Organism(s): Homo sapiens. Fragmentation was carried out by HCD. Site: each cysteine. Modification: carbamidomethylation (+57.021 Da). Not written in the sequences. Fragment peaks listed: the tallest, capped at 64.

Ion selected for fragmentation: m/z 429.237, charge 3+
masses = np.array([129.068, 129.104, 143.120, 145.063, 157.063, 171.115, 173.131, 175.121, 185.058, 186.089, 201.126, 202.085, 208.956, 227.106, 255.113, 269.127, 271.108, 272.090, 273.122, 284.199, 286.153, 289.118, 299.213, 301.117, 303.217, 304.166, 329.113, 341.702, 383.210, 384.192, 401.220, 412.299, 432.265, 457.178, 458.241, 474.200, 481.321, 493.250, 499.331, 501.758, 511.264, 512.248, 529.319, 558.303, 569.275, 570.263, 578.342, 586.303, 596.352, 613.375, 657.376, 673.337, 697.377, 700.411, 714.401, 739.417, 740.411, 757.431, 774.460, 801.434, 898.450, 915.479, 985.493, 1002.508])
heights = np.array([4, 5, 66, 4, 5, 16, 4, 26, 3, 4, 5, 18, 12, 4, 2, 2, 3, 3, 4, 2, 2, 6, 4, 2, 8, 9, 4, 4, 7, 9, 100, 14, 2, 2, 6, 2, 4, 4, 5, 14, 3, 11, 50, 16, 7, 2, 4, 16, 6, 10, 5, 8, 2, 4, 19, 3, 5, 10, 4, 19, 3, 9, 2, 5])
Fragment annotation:
- y2+, 303.22
- y3+, 432.27
- y4+, 529.32
- y5+, 657.38
- y6+, 714.40
- y7+, 801.43
- y7++, 401.22
- y8+, 915.48
- y8++, 458.24
- y9+, 1002.51
- y9++, 501.76
- y10++, 558.30
- b2+, 171.12
- b3+, 284.20
- y1-H2O+, 129.10
- y6-NH3+, 697.38
- y8-NH3+, 898.45
- y9-NH3+, 985.49
- y9-NH3++, 493.25
- a2+, 143.12
- internal-SG, 145.06
- internal-LS-CO, 173.13
- internal-GQ, 186.09
- internal-LS, 201.13
- internal-SN, 202.09
- internal-PE, 227.11
- internal-SGQ-H2O, 255.11
- internal-SNS-H2O, 271.11
- internal-SGQ, 273.12
- internal-ER, 286.15
- internal-SNS, 289.12
- internal-PER, 383.21
Shortlist: {"GLLSNSGQPERK": 0.99}
PTMs: none
Monoisotopic mass: 1284.6786 Da
Intensity explained: 67%
Source protein: Ras GTPase-activating protein-binding protein 2 (G3BP2, Q9UN86)
Organism: Homo sapiens